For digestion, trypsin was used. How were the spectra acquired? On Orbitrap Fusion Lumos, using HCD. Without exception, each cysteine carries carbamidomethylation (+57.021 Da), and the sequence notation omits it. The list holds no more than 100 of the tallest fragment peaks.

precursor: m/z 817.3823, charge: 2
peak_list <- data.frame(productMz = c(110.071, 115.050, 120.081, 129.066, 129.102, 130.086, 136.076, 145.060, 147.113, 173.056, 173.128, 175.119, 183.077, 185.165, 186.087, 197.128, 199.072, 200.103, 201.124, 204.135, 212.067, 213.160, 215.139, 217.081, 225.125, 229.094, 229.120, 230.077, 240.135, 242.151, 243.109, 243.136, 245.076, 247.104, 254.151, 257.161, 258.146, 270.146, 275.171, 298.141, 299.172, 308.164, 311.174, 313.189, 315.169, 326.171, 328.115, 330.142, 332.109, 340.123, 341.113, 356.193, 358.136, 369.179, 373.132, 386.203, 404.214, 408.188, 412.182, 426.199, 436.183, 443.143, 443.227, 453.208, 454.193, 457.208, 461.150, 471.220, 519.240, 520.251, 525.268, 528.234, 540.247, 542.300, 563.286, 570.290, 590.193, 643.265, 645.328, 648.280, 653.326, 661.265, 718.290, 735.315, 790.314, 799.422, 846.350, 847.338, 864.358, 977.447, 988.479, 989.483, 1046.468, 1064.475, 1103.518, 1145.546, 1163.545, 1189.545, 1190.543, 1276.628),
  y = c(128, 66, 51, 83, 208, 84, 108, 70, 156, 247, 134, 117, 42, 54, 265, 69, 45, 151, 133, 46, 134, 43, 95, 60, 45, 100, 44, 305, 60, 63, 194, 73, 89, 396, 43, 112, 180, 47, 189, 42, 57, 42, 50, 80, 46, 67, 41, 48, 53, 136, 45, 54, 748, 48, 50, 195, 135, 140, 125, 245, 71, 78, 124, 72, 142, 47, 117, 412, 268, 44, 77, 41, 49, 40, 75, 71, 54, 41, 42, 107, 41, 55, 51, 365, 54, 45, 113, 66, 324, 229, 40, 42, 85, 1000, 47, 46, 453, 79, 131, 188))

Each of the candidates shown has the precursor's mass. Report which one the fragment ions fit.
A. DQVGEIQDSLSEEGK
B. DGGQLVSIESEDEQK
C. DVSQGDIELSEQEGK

B
Per candidate, the matched b and y ions number 2 for A, 16 for B and 2 for C.

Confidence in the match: near certain, 99%
Peak identities: 147.113 y1, 275.171 y2, 404.214 y3, 519.240 y4, 648.280 y5, 735.315 y6, 864.358 y7, 977.447 y8, 1064.475 y9, 1163.545 y10, 1276.628 y11, 173.056 b2, 230.077 b3, 358.136 b4, 471.220 b5, 570.290 b6, 129.102 y1-18, 130.086 y1-17, 257.161 y2-18, 258.146 y2-17, 386.203 y3-18, 718.290 y6-17, 846.350 y7-18, 847.338 y7-17, 1046.468 y9-18, 212.067 b3-18, 340.123 b4-18, 341.113 b4-17, 453.208 b5-18, 454.193 b5-17, 145.060 a2, 330.142 a4, 443.227 a5, 115.050 GG internal, 173.128 SI-28 internal, 185.165 LV-28 internal, 186.087 GQ internal, 199.072 ES-18 internal, 201.124 SI internal, 213.160 LV internal, 215.139 IE-28 internal, 217.081 ES internal, 225.125 IE-18 internal, 242.151 QL internal, 243.109 GGQ internal, 243.136 IE internal, 245.076 ED internal, 299.172 GQL internal, 332.109 SED internal, 356.193 GGQL internal, 461.150 ESED internal